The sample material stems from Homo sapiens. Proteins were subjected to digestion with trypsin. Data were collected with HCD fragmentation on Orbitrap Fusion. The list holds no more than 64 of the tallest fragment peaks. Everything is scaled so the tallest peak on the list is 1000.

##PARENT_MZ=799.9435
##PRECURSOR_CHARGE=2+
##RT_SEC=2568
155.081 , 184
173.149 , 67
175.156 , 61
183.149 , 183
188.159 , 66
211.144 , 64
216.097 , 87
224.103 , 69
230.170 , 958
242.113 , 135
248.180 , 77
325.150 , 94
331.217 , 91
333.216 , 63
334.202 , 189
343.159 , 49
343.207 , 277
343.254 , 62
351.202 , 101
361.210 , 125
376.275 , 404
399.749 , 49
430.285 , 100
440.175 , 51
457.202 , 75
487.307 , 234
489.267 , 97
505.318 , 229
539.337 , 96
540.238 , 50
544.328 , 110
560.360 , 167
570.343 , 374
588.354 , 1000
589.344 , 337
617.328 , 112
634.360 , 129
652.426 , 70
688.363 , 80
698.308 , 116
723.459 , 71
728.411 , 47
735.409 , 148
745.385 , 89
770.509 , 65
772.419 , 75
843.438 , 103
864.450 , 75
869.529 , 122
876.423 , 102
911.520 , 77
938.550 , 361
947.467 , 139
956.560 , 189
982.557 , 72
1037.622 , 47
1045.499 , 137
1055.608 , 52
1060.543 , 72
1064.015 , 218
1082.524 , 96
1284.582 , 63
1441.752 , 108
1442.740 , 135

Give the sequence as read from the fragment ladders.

The neutral mass is 1597.872 Da for the 2+ precursor at m/z 799.9435.

y series, read from the C-terminus, starting from water plus a proton (19.018):
y1 376.275: +357.257 = K(+229.16)
y2 539.337: +163.062 = Y
y3 652.426: +113.089 = L/I
y4 723.459: +71.033 = A
y6 911.520: +188.061 = a gap (could be G + M, or S + T, in either order)
y7 982.557: +71.037 = A
Between the last y ion and the whole peptide (MH+): 616.32 = a gap that this step does not resolve

b fragments, read from the N-terminus, starting with one proton (1.007):
b1 361.210: +360.203 = M with the terminal +229.16
b2 489.267: +128.057 = Q
b3 617.328: +128.061 = Q
b4 688.363: +71.035 = A
b5 745.385: +57.022 = G
b6 876.423: +131.038 = M
b7 947.467: +71.044 = A
b8 1060.543: +113.076 = L/I
MH+ less water exceeds the last b ion by 520.33, corresponding to a gap (could be K(+229.16) + Y, in either order)

The peptide in the match is [TMT6plex]-MQQAGMALYK[TMT6plex], at 1597.873 Da by calculation. Telling L from I takes more than these masses.

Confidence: firm, 99%
Peak assignments: 230.17 (intact tag) | 376.28 (y1) | 947.47 (b7) | 361.21 (b1) | 617.33 (b3) | 876.42 (b6) | 489.27 (b2) | 539.34 (y2) | 745.39 (b5) | 688.36 (b4) | 911.52 (y6) | 982.56 (y7) | 1060.54 (b8) | 723.46 (y4) | 652.43 (y3) | 333.22 (a1)